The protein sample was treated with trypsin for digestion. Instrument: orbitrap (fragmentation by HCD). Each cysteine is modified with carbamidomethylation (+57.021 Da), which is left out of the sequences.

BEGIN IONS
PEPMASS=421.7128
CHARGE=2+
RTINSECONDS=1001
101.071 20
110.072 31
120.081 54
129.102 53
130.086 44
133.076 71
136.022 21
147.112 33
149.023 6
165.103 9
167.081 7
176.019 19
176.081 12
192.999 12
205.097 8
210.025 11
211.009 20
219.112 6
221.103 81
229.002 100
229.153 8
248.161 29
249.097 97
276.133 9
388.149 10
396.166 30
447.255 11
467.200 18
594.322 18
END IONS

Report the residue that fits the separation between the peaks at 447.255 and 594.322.
The gap comes to 147.067. The residue that fits is phenylalanine (F), residue mass 147.068.

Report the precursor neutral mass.
Neutral mass = 2 × (m/z − 1.00728) = 841.411 Da.

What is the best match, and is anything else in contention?
  [Gln->pyro-Glu]-QHFAQTK (0.99)

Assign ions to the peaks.
101.07 [immonium Q] | 110.07 [immonium H] | 120.08 [immonium F] | 129.10 [y1-H2O] | 130.09 [y1-NH3] | 147.11 [y1] | 219.11 [internal-FA] | 221.10 [a2] | 248.16 [y2] | 249.10 [b2] | 396.17 [b3] | 447.26 [y4] | 467.20 [b4] | 594.32 [y5]